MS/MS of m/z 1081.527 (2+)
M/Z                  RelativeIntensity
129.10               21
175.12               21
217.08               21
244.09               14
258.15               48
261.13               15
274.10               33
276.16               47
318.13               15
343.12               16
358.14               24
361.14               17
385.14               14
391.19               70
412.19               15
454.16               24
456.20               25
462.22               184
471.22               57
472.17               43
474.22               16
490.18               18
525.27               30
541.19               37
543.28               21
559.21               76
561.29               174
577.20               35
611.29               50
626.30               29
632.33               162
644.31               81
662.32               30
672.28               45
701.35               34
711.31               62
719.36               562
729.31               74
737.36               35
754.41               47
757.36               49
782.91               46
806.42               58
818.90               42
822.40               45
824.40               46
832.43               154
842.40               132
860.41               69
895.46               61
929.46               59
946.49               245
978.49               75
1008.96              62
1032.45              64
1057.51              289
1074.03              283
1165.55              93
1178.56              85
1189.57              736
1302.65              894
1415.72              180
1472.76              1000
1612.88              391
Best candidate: SETGDSLGLLDQNISAVADEK
Estimated confidence: 0.99
Monoisotopic mass: 2161.0386 Da
Organism: Toxoplasma gondii
What each peak is:
ion	m/z
y1-18	129.10
b2	217.08
internal DQ	244.09
y2-18	258.15
internal TGD	274.10
y2	276.16
b3	318.13
internal DQN	358.14
y3	391.19
y4	462.22
internal LDQN	471.22
b5-18	472.17
b5	490.18
y5-18	543.28
b6-18	559.21
y5	561.29
b6	577.20
y6	632.33
b7-18	672.28
y7-18	701.35
y7	719.36
b8-18	729.31
y8	832.43
b9-18	842.40
y9-17	929.46
y9	946.49
y10-17	1057.51
y11	1189.57
y12	1302.65
y14	1472.76

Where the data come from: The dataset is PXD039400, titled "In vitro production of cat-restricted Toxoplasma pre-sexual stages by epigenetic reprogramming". The study covers Homo sapiens and Toxoplasma gondii RH. Sample conditions: strain: RH AP2XII-1 mAID / AP2XI-2 mAID; material: infected human foreskin fibroblast cells; genotype: AP2XII-1 and AP2XI-2 conditional double knockdown (auxin-inducible degron); treatment: indole-3-acetic acid (AP2 depletion); time: 48 h; medium: DMEM with 10% fetal bovine serum. The enzyme used for digestion was trypsin. The data come from Q Exactive HF.